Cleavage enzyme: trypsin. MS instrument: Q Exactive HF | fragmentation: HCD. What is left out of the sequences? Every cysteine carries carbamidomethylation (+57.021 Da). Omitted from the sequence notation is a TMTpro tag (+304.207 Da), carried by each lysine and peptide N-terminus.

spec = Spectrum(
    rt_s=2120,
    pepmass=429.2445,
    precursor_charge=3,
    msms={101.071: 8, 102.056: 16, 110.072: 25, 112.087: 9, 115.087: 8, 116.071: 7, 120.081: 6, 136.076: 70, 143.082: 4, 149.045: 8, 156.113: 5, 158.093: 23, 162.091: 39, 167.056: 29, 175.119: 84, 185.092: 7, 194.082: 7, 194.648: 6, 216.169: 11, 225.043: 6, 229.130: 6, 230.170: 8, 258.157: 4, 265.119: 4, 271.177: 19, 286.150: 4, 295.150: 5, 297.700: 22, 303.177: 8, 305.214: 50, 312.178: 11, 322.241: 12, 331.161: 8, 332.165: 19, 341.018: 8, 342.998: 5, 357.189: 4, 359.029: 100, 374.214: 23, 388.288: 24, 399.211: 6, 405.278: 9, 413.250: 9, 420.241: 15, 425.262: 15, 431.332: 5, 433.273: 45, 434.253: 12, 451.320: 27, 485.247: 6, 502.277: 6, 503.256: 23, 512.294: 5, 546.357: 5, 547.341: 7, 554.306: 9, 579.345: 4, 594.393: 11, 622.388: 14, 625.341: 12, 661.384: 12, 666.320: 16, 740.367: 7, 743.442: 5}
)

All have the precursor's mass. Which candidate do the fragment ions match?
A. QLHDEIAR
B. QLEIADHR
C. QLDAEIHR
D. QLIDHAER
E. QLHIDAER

C; QLDAEIHR. How many b and y ions does each candidate match? 4 for A, 5 for B, 9 for C, 4 for D and 4 for E.

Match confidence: confident, 99%
Matched peaks:
imm Q: 101.071
imm E: 102.056
imm H: 110.072
imm R-NH3: 112.087
y1-NH3: 158.093
y1: 175.119
y2-NH3: 295.150
tag ion: 305.214
y2: 312.178
a1: 405.278
y3: 425.262
b1: 433.273
b2: 546.357
y4: 554.306
y5: 625.341
b3: 661.384
y6: 740.367